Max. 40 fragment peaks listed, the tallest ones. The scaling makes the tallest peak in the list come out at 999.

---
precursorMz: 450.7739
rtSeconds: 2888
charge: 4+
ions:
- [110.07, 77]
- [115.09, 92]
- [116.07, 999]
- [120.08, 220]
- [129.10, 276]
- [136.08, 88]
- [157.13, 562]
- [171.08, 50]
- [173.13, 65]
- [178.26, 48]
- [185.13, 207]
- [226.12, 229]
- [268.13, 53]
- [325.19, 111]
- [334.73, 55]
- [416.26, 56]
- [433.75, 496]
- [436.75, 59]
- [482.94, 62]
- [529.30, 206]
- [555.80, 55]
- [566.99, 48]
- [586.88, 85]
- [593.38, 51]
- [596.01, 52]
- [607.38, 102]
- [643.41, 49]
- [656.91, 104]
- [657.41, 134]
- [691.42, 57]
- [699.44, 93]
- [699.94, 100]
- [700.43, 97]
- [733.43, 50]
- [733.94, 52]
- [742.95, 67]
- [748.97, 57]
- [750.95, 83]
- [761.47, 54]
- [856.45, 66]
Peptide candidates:
- ALLVRYTKKVPQVSTP	very likely
Modifications: none | Formula: C83H142N22O22 | Calculated monoisotopic mass: 1799.0669 Da | Mass error: -0.2 ppm | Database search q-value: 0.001 | Protein match: Albumin (ALB, P02768) | Position in protein: 430-445 | Neutral mass: 1799.066 Da | Stretches of unproven order: A1-L2, L3-V10, P11-Q12, S14-T15
Peak annotations: y1 = 116.07 | Y immonium = 136.08 | a2 = 157.13 | b2 = 185.13 | int(VPQ) = 325.19 | b10²⁺ = 586.88 | b12²⁺ = 699.44 | b12²⁺ isotope = 699.94 | b13²⁺ = 748.97

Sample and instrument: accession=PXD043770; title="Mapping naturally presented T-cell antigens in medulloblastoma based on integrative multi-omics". The sample was prepared from Homo sapiens. Tissue lysed in CHAPS buffer; HLA-I (W6/32) and HLA-II (Tü39/L243) immunoaffinity purification, TFA elution, ultrafiltration; some ZipTip C18 desalted, others direct injection; label-free DDA on Orbitrap Fusion Lumos. The sample: material: brain tumor tissue; clinical group: medulloblastoma; extract: HLA class II immunoprecipitation (Tü39 and L243). The experiment did not involve protease digestion of the sample. Mass spectrometer Orbitrap Fusion Lumos, fragmentation HCD.